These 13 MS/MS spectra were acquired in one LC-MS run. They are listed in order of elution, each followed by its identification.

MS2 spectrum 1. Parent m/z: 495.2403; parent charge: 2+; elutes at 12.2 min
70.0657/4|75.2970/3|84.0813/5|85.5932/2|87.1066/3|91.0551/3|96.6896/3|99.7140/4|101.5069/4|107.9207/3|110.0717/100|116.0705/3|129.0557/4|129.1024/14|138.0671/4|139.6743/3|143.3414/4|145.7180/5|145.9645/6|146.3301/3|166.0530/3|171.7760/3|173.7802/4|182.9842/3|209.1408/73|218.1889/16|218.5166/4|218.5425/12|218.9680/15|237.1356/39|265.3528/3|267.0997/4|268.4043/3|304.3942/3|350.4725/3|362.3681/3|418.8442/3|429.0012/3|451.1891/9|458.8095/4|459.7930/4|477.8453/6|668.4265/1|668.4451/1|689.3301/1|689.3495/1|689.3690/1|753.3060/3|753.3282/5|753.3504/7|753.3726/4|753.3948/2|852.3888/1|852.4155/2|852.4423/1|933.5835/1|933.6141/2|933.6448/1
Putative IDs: {"HVSSKPSTM(+15.99)": 0.85, "other": 0.15}
Labelled peaks:
110.0717 immonium H
209.1408 a2
237.1356 b2
451.1891 y4
753.3504 y7
84.0813 immonium K-17
70.0657 immonium P
267.0997 y2
166.0530 y1
852.4155 y8
689.3495 y7-64

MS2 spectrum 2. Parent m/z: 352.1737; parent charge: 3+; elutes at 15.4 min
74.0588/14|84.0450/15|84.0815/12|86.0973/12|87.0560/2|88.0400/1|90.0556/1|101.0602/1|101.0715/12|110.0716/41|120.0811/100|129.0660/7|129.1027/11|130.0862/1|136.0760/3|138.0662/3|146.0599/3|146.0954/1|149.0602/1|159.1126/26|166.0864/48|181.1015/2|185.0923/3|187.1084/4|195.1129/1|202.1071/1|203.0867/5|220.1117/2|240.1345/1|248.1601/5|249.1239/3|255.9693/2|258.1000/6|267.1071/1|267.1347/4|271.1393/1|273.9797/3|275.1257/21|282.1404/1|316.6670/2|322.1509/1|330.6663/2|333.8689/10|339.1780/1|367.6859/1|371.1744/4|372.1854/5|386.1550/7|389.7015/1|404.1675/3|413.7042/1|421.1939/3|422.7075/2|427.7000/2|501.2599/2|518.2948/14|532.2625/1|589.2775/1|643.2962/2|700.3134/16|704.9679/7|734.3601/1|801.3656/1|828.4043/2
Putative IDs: {"HHEKGAQTF": 0.99}
Labelled peaks:
120.0811 immonium F
166.0864 y1
110.0716 immonium H
275.1257 b2
84.0450 immonium E-18
74.0588 immonium T
84.0815 immonium K-17
101.0715 immonium Q
129.0660 internal-GA
386.1550 b3-18
267.1347 y2
138.0662 b2^2
404.1675 b3
249.1239 y2-18
330.6663 b6^2
643.2962 b6-17
267.1071 internal-HE
532.2625 b4
322.1509 b6-17^2

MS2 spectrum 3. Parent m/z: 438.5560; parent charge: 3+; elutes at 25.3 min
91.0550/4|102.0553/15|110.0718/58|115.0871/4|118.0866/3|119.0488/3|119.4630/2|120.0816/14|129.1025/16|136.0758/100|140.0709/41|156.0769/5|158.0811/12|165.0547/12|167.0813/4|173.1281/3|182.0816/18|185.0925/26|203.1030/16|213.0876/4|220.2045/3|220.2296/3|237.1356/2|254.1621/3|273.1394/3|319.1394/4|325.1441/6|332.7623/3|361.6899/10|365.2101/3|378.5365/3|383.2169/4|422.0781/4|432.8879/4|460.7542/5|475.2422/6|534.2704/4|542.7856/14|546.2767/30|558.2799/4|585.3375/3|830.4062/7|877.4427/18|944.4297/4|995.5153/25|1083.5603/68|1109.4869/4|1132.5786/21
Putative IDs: {"ETPRFHARHY": 0.99}
Labelled peaks:
136.0758 immonium Y
1083.5603 y8
110.0718 immonium H
546.2767 y4
995.5153 b8
1132.5786 b9
182.0816 y1
203.1030 a2
102.0553 a1
120.0816 immonium F
830.4062 y6
475.2422 y3
213.0876 b2-18
319.1394 y2
558.2799 b9-17^2
254.1621 internal-PR

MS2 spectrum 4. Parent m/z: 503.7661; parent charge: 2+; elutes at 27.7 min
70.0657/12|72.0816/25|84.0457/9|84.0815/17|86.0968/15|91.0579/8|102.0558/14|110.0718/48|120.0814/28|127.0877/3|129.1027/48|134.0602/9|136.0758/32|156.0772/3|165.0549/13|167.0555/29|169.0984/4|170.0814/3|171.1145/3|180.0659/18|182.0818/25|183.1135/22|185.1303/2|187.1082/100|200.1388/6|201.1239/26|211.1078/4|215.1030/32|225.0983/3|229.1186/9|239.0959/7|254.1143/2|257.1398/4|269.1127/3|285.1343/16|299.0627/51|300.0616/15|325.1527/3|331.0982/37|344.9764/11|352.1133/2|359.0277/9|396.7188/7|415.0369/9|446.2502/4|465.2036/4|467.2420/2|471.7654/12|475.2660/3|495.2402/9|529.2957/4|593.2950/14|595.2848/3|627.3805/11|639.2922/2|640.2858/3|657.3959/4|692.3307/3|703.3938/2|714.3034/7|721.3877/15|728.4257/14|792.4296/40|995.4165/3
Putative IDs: {"DVAKKLGEM(+15.99)": 0.99}
Labelled peaks:
187.1082 a2
792.4296 y7
215.1030 b2
72.0816 immonium V
84.0815 immonium K-17
721.3877 y6
86.0968 immonium L/I
102.0558 immonium E
593.2950 y5
728.4257 y7-64
471.7654 precursor-64^2
84.0457 immonium E-18
396.7188 y7^2
465.2036 y4
529.2957 y5-64
657.3959 y6-64
446.2502 y8^2
352.1133 y3
703.3938 y6-18

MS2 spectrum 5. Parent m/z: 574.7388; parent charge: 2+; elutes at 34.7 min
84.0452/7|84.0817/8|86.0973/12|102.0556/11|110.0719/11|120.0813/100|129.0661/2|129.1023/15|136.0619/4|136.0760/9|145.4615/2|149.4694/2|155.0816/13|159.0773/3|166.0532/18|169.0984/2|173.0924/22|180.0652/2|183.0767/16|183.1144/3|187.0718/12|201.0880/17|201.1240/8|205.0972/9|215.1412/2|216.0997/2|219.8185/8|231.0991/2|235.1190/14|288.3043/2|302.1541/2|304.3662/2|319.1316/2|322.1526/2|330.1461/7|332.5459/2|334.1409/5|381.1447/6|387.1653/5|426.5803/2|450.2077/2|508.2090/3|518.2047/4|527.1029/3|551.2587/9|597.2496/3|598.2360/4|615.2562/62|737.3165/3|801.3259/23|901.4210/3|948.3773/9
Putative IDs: {"EAFGEPHSQM(+15.99)": 0.99}
Labelled peaks:
120.0813 immonium F
615.2562 y5
801.3259 y7
173.0924 a2
166.0532 y1
201.0880 b2
183.0767 b2-18
235.1190 internal-PH
187.0718 internal-GE
110.0719 immonium H
102.0556 a1
551.2587 y5-64
205.0972 internal-FG
948.3773 y8
330.1461 b3-18
84.0452 immonium E-18
381.1447 y3
334.1409 internal-FGE
387.1653 b4-18
518.2047 y4
598.2360 y5-17
597.2496 y5-18
159.0773 internal-GE-28
450.2077 internal-PHSQ
216.0997 internal-SQ
322.1526 internal-PHS

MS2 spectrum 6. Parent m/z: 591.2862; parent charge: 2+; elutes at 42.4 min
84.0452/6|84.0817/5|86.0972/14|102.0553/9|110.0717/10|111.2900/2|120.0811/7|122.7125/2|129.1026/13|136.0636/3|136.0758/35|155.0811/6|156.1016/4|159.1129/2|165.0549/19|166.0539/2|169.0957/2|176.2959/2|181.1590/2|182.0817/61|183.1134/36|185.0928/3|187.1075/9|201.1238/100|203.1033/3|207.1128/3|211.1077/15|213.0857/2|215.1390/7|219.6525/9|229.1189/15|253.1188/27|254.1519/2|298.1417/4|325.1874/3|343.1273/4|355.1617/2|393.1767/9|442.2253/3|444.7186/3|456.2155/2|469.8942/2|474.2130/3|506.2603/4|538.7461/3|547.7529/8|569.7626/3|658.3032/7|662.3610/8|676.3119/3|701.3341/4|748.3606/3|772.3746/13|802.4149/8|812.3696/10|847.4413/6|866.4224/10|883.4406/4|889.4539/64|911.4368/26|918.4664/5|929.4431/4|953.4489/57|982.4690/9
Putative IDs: {"EVSGM(+15.99)RPGVAY": 0.99}
Labelled peaks:
201.1238 a2
889.4539 y9-64
182.0817 y1
953.4489 y9
136.0758 immonium Y
253.1188 y2
911.4368 b9-18
211.1077 b2-18
229.1189 b2
812.3696 b8-18
866.4224 y8
187.1075 internal-VS
102.0553 a1
982.4690 b10-18
662.3610 y6
658.3032 b6-18
84.0452 immonium E-18
155.0811 internal-PG
298.1417 b3-18
506.2603 y5
929.4431 b9
676.3119 b6
325.1874 internal-PGVA
355.1617 b4-18
456.2155 b9-18^2
254.1519 internal-PGV
169.0957 internal-VS-18
159.1129 internal-VS-28

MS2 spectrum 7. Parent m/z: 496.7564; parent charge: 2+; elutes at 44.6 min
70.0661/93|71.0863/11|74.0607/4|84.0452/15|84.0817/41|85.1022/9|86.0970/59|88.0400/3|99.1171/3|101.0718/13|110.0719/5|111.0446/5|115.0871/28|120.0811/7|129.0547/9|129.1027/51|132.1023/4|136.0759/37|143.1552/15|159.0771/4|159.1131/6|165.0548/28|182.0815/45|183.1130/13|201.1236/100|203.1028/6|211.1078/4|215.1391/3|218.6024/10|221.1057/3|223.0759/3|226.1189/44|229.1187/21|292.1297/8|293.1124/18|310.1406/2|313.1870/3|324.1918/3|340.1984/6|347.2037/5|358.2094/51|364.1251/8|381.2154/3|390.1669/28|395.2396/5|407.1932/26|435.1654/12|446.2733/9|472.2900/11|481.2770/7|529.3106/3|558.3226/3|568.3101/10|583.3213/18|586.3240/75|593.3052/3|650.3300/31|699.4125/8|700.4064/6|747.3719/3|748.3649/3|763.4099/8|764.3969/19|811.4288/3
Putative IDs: {"DIKTGAPQY": 0.98}
Labelled peaks:
201.1236 a2
70.0661 immonium P
586.3240 b6
86.0970 immonium L/I
358.2094 internal-KTGA
182.0815 y1
226.1189 internal-PQ
84.0817 immonium K-17
136.0759 immonium Y
390.1669 y3-17
407.1932 y3
229.1187 b2
764.3969 y7
293.1124 y2-17
84.0452 immonium Q-17
101.0718 immonium Q
568.3101 b6-18
292.1297 y2-18
211.1078 b2-18
74.0607 immonium T
159.0771 internal-TG
811.4288 b8
558.3226 a6
747.3719 y7-17
88.0400 a1
310.1406 y2

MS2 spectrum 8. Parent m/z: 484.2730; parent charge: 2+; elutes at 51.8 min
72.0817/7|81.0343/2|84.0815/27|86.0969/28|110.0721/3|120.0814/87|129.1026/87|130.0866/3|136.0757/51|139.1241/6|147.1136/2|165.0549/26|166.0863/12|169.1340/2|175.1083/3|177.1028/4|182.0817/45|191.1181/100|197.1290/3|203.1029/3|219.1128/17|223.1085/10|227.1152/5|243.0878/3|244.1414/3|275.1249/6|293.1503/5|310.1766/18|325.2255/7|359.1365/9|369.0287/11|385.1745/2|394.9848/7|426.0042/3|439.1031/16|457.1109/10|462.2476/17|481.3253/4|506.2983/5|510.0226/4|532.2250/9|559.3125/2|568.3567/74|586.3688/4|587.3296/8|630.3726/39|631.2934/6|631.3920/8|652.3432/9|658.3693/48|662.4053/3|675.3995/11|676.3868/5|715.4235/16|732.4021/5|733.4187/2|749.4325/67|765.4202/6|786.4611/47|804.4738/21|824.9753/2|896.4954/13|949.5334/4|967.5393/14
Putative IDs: {"AFSRPVKY": 0.99}
Labelled peaks:
191.1181 a2
120.0814 immonium F
749.4325 y6
136.0757 immonium Y
658.3693 b6
786.4611 b7
182.0817 y1
630.3726 a6
84.0815 immonium K-17
310.1766 y2
462.2476 b4
219.1128 b2
967.5393 precursor
896.4954 y7
72.0817 immonium V
325.2255 internal-PVK
732.4021 y6-17
293.1503 y2-17
506.2983 y4
481.3253 internal-RPVK
244.1414 internal-SR
662.4053 y5
197.1290 internal-PV
169.1340 internal-PV-28

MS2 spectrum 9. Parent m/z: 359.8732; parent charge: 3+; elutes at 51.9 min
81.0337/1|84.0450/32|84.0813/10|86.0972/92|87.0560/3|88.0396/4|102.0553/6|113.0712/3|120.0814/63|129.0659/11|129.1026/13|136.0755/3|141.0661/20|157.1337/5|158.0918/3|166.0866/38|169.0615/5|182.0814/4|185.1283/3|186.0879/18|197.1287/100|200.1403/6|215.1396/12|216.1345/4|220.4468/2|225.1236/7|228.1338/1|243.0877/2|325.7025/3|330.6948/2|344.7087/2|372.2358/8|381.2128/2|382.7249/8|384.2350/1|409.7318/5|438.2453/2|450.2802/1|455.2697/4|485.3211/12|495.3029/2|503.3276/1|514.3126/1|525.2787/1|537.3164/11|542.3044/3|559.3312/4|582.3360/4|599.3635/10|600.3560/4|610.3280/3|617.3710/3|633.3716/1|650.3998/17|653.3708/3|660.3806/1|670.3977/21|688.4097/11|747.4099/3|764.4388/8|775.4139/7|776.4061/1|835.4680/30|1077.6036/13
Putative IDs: {"ELANIRSKF": 0.99}
Labelled peaks:
86.0972 immonium L/I
120.0814 immonium F
166.0866 y1
84.0450 immonium E-18
835.4680 y7
186.0879 internal-AN
650.3998 y5
1077.6036 precursor
215.1396 a2
485.3211 internal-IRSK
537.3164 y4
84.0813 immonium K-17
764.4388 y6
372.2358 internal-RSK
382.7249 y6^2
225.1236 b2-18
102.0553 a1
200.1403 internal-NI-28
409.7318 y7-17^2
157.1337 internal-LA-28
216.1345 internal-SK
455.2697 internal-ANIR
87.0560 immonium N
158.0918 internal-AN-28
747.4099 y6-17
185.1283 internal-LA
325.7025 y5^2
381.2128 y3
384.2350 internal-NIR
228.1338 internal-NI
633.3716 y5-17

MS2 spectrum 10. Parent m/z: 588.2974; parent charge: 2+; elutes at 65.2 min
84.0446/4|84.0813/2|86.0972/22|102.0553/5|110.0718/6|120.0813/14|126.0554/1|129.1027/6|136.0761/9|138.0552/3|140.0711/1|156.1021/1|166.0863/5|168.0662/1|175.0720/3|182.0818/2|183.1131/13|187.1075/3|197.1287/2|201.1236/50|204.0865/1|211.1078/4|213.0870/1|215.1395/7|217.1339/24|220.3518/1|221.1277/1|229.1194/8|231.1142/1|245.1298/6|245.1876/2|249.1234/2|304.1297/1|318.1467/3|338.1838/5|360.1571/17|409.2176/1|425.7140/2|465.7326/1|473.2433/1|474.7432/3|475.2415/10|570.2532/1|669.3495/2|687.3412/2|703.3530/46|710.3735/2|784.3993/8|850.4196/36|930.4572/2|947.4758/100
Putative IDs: {"EVPFDLHRY": 0.99}
Labelled peaks:
947.4758 y7
201.1236 a2
703.3530 y5
850.4196 y6
217.1339 internal-PF-28
86.0972 immonium L/I
360.1571 internal-PFD
120.0813 immonium F
475.2415 y3
136.0761 immonium Y
229.1194 b2
245.1298 internal-PF
110.0718 immonium H
338.1838 y2
102.0553 a1
84.0446 immonium E-18
211.1078 b2-18
930.4572 y7-17
197.1287 internal-VP
182.0818 y1
425.7140 y6^2
570.2532 b5-18
465.7326 y7-17^2
473.2433 b4

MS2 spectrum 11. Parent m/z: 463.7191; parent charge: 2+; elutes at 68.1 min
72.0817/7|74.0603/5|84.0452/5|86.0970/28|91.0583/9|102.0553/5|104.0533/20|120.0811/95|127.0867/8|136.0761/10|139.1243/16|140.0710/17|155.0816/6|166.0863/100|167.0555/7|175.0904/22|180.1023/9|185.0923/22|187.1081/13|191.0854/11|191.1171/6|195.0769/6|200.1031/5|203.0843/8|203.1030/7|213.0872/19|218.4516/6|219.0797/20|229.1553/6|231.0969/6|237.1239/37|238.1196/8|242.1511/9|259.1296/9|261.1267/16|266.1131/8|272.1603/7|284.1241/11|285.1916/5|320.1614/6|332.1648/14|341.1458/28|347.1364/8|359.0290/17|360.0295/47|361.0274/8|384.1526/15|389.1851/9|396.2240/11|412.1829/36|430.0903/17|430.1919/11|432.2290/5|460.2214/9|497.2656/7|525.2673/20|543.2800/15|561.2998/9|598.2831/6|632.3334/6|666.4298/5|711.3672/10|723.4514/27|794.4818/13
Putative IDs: {"ETAGAIM(+15.99)AF": 0.99}
Labelled peaks:
166.0863 y1
120.0811 immonium F
237.1239 y2
412.1829 b5-18
341.1458 b4-18
86.0970 immonium L/I
525.2673 b6-18
104.0533 immonium M
219.0797 internal-M(+15.99)A
213.0872 b2-18
261.1267 internal-IM(+15.99)
543.2800 b6
384.1526 y3
332.1648 internal-AIM(+15.99)
284.1241 b3-18
191.0854 internal-M(+15.99)A-28
430.1919 b5
242.1511 internal-GAI
389.1851 internal-GAIM(+15.99)
561.2998 y6-64
203.1030 a2
320.1614 y3-64
231.0969 b2
102.0553 a1
74.0603 immonium T
200.1031 internal-AGA
84.0452 immonium E-18

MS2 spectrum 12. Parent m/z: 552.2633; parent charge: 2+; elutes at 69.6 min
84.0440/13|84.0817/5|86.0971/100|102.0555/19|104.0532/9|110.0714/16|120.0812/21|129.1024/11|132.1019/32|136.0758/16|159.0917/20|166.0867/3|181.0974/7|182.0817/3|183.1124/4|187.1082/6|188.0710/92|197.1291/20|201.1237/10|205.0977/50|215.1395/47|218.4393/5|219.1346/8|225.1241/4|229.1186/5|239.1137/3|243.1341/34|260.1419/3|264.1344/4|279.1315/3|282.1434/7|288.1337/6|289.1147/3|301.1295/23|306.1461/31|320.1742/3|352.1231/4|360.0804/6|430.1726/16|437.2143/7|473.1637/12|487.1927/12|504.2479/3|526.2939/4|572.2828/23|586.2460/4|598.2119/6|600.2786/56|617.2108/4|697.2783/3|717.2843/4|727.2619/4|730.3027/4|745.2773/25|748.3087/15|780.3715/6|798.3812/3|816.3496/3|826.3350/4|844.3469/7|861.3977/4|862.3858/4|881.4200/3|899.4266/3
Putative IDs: {"YHEGLPTTW": 0.99}
Labelled peaks:
86.0971 immonium L/I
600.2786 b5
205.0977 y1
306.1461 y2
301.1295 b2
572.2828 a5
159.0917 immonium W
102.0555 immonium E
110.0714 immonium H
136.0758 immonium Y
430.1726 b3
84.0440 immonium E-18
487.1927 b4
437.2143 internal-HEGL
288.1337 y2-18
780.3715 b7-18
798.3812 b7
881.4200 b8-18
504.2479 y4
899.4266 b8

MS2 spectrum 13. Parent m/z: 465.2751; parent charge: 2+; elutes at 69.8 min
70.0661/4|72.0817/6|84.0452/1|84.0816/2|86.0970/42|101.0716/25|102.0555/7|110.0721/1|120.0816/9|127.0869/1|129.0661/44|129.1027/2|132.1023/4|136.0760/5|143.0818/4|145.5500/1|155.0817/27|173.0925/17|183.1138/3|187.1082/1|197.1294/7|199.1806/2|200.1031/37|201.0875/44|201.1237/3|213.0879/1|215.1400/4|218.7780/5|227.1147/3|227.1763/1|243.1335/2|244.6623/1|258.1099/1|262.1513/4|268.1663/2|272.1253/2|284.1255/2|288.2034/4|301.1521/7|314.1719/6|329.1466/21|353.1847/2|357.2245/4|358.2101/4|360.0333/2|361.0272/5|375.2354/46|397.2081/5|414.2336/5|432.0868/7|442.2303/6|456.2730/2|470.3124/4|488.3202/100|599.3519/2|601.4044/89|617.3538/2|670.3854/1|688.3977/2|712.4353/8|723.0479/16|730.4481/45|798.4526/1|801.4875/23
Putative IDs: {"GAAEIISRI": 0.99}
Labelled peaks:
488.3202 y4
601.4044 y5
375.2354 y3
730.4481 y6
129.0661 b2
201.0875 internal-AE
86.0970 immonium L/I
200.1031 b3
101.0716 a2
801.4875 y7
329.1466 b4
173.0925 internal-AE-28
712.4353 y6-18
301.1521 a4
102.0555 immonium E
442.2303 b5
314.1719 internal-AEI
414.2336 a5
132.1023 y1
215.1400 internal-EI-28
288.2034 y2
143.0818 internal-AA
470.3124 y4-18
357.2245 y3-18
358.2101 y3-17
183.1138 internal-IS-18
201.1237 internal-IS
456.2730 precursor-18^2
199.1806 internal-II-28
243.1335 internal-EI
272.1253 internal-AAE
244.6623 y4^2
84.0452 immonium E-18
227.1763 internal-II
798.4526 b8

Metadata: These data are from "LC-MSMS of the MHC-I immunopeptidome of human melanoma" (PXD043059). Species of origin: Homo sapiens. Experimental condition: extract: MHC class I immunoprecipitated peptides. Was there a digestion step? No, the peptides were measured without protease treatment. The instrument was orbitrap.